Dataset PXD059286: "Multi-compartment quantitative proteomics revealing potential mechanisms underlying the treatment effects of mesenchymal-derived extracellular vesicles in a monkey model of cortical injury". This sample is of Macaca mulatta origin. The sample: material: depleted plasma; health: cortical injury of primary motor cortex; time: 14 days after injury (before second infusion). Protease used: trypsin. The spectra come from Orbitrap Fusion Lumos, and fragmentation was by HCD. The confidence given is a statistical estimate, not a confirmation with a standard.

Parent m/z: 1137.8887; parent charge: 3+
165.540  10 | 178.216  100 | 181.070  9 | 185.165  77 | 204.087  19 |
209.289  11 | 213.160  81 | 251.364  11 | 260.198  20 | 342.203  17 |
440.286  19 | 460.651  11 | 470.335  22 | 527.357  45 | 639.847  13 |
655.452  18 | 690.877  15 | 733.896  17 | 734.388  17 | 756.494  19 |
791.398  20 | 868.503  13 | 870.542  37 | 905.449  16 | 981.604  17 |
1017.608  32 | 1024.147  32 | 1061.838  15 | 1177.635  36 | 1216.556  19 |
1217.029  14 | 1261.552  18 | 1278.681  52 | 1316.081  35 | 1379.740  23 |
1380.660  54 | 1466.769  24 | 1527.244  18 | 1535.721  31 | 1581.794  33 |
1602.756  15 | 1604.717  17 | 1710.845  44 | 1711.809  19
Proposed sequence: VLEPTLKSLGEC(+57.02)C(+57.02)DVEDSTTC(+57.02)FNTKGPLLK
ID confidence: very strong
Theoretical neutral mass: 3410.6408 Da
Error: +1.0 ppm
Backbone bonds with an ion: 19 of 29
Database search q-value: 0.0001
Precursor neutral mass: 3410.644 Da
Peak labels:
165.540  10 ? | 178.216  100 ? | 181.070  9 ? | 185.165  77 a2 | 204.087  19 ? |
209.289  11 ? | 213.160  81 b2 | 251.364  11 ? | 260.198  20 y2 | 342.203  17 b3 |
440.286  19 internal PTLK | 460.651  11 ? | 470.335  22 y4 | 527.357  45 y5 | 639.847  13 y11^2+ |
655.452  18 y6 | 690.877  15 ? | 733.896  17 y13^2+ | 734.388  17 ? | 756.494  19 y7 |
791.398  20 y14^2+ | 868.503  13 b8 | 870.542  37 y8 | 905.449  16 y16^2+ | 981.604  17 b9 |
1017.608  32 y9 | 1024.147  32 ? | 1061.838  15 ? | 1177.635  36 y10 | 1216.556  19 ? |
1217.029  14 ? | 1261.552  18 ? | 1278.681  52 y11 | 1316.081  35 y23^2+ | 1379.740  23 y12 |
1380.660  54 ? | 1466.769  24 y13 | 1527.244  18 ? | 1535.721  31 y27^2+ | 1581.794  33 y14 |
1602.756  15 b14 | 1604.717  17 ? | 1710.845  44 y15 | 1711.809  19 ?